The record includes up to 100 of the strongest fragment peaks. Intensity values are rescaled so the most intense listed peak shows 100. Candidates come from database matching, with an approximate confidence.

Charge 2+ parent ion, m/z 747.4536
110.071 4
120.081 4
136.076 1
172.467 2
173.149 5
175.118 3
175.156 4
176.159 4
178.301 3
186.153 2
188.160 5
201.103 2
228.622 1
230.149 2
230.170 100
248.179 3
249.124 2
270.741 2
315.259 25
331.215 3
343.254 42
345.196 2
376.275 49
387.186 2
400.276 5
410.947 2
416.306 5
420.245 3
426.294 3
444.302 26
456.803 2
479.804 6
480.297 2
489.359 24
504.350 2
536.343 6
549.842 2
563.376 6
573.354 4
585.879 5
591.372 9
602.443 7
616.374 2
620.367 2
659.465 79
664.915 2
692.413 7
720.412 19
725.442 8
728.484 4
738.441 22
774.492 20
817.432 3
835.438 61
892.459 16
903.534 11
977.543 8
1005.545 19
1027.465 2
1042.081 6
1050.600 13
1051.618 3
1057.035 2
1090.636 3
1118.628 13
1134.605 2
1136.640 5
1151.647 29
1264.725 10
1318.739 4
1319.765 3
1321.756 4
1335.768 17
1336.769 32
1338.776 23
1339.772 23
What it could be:
  [TMT6plex]-LTFEN[Deamidated]GLLK[TMT6plex] (prob. 0.99)
Monoisotopic mass: 1492.8907 Da
Precursor mass error: +1.3 ppm
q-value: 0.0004
From protein: Cation-independent mannose-6-phosphate receptor (Igf2r, Q07113)
Taxon: Mus musculus
Precursor neutral mass: 1492.893 Da
Fragment matches:
120.081 imm F
230.170 intact tag
249.124 TF internal
315.259 a1+
343.254 b1+
376.275 y1+
416.306 a2+
426.294 b2-H2O+
444.302 b2+
489.359 y2+
563.376 a3+
573.354 b3-H2O+
591.372 b3+
602.443 y3+
659.465 y4+
692.413 a4+
720.412 b4+
738.441 precursor-H2O++
774.492 y5+
817.432 b5-H2O+
835.438 b5+
892.459 b6+
903.534 y6+
977.543 a7+
1005.545 b7+
1050.600 y7+
1090.636 a8+
1118.628 b8+
1151.647 y8+

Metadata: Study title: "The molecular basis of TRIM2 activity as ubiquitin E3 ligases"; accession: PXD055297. Organisms in this study: Homo sapiens and Mus musculus. Experimental condition: method: TMT isobaric labelling, high pH reversed-phase fractionation, nanoLC-MS/MS DDA; fraction: fraction 3. Proteolytic enzyme: trypsin. The fragmentation method was HCD.